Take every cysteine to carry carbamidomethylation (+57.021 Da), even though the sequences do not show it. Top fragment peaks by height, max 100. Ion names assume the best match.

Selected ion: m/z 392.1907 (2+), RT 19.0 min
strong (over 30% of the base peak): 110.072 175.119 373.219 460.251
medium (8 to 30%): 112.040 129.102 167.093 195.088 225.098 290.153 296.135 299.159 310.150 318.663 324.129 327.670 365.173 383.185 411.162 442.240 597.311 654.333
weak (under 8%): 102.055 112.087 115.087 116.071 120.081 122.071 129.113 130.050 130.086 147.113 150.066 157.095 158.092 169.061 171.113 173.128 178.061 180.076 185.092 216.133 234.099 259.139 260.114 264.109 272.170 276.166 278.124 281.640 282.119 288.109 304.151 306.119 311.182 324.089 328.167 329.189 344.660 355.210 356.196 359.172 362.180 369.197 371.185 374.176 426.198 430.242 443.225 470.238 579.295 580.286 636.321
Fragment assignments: 175.119 y1 +R; 276.166 y2 +T; 373.219 y3 +P; 460.251 y4 +S; 597.311 y5 +H; 299.159 y5++; 654.333 y6 +G; 327.670 y6++; 130.050 b1 +(ac)-S; 324.129 b3 +GH; 411.162 b4 +S; 158.092 y1-NH3; 259.139 y2-NH3; 355.210 y3-H2O; 356.196 y3-NH3; 442.240 y4-H2O; 443.225 y4-NH3; 579.295 y5-H2O; 580.286 y5-NH3; 290.153 y5-H2O++; 636.321 y6-H2O; 318.663 y6-H2O++; 169.061 b2-H2O; 306.119 b3-H2O; 102.055 a1; 296.135 a3; 383.185 p-H2O++; 157.095 internal SP-CO; 167.093 internal GH-CO; 185.092 internal SP; 195.088 internal GH; 225.098 internal HS; 264.109 internal GHS-H2O; 282.119 internal GHS; 110.072 imm H; 112.087 imm R-NH3; 129.113 imm R
Possible sequences:
1. (ac)-SGHSPTR	0.99
Modifications: acetylation on the N-terminus | Intensity explained: 82% | Bonds covered: 6 of 6 | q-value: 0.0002 | From protein: Aspartyl aminopeptidase (DNPEP, Q9ULA0) | Location: 2-8 | Organism: Homo sapiens | Precursor neutral mass: 782.367 Da

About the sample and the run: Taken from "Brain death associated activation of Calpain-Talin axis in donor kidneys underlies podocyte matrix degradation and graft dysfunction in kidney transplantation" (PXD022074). Biological source: Homo sapiens. Sample details: run type: fraction series; material: kidney cortex biopsy, pooled; fraction: gel slice 13. The protease used was trypsin. Note that the instrument was Q Exactive HF.